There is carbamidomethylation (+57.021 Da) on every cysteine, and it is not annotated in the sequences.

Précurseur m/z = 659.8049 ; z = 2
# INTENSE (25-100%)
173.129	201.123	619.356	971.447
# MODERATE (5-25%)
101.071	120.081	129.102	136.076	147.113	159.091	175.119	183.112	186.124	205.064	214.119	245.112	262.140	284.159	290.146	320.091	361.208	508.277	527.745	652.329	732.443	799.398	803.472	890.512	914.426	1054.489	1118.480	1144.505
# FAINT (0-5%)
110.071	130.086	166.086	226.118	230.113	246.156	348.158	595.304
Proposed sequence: TVM(ox)GDFGSFVDK - 0.99
Theoretical neutral mass: 1317.5911 Da
Precursor mass error: +3.1 ppm
Backbone bonds with an ion: 10 of 11
Organism: Felis catus
Observed mass: 1317.595 Da
Residues whose order the peaks leave open: T1-V2
Annotation: 147.11: y(1)+, 262.14: y(2)+, 361.21: y(3)+, 508.28: y(4)+, 595.30: y(5)+, 652.33: y(6)+, 799.40: y(7)+, 914.43: y(8)+, 971.45: y(9)+, 1118.48: y(10)+, 201.12: b(2)+, 348.16: b(3)+, 129.10: y(1)-H2O+, 130.09: y(1)-NH3+, 245.11: y(2)-NH3+, 1054.49: y(10)-CH4SO+, 183.11: b(2)-H2O+, 284.16: b(3)-CH4SO+, 173.13: a(2)+, 205.06: internal M(ox)G, 320.09: internal M(ox)GD, 120.08: immonium F

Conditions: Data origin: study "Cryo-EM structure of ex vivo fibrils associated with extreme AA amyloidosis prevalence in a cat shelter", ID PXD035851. Sample organism: Felis catus. Recorded for this sample: strain: domestic short hair; material: kidney; health: AA amyloidosis with renal failure; setting: animal shelter. Proteins were subjected to digestion with trypsin. Instrument: Q Exactive; fragmentation: HCD.